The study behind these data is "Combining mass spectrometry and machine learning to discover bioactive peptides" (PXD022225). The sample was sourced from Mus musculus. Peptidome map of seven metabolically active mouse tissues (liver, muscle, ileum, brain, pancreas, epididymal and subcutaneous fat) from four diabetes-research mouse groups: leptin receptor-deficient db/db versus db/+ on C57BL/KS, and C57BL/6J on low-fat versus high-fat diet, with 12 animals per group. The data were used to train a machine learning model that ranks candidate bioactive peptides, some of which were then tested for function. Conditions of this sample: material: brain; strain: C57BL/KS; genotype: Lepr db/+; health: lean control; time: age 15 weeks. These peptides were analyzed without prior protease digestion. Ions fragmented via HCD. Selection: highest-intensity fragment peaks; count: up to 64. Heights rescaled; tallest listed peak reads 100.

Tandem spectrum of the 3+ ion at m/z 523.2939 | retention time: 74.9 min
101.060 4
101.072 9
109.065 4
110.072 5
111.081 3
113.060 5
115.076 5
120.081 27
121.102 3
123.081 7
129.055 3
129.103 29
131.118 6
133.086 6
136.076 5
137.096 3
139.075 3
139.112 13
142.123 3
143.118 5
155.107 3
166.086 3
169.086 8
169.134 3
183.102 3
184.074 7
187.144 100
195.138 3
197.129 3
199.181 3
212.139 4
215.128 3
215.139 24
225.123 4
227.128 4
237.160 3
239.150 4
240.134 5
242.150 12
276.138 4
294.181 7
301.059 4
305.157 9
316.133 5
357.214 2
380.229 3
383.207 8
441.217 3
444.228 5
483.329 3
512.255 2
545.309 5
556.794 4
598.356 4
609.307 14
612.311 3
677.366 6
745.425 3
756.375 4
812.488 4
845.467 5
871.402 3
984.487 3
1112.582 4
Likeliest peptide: TLLQKLDFPAM[Oxidation]KF
Estimated probability: 99%
Molecular formula: C74H118N16O19S
Theoretical neutral mass: 1566.8480 Da
Precursor error: +7.6 ppm
Intensity explained: 58%
Bonds covered: 10 of 12
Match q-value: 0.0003
Order taken from the database: T1-L2, L3-Q4
Annotated peaks: 187.14 = a2, 120.08 = immonium F, 215.14 = b2, 609.31 = y5, 242.15 = internal LQ, 101.07 = immonium Q, 305.16 = y5++, 294.18 = y2, 677.37 = y11++, 545.31 = y5-CH4SO, 444.23 = internal PAM[Oxidation]K, 316.13 = internal PAM[Oxidation], 756.38 = y6, 276.14 = internal M[Oxidation]K, 1112.58 = y9, 812.49 = b7, 556.79 = y9++, 984.49 = y8, 166.09 = y1, 441.22 = y3, 871.40 = y7, 483.33 = internal LLQK, 197.13 = b2-H2O, 612.31 = y10-NH3++, 512.26 = y4, 357.21 = internal KLD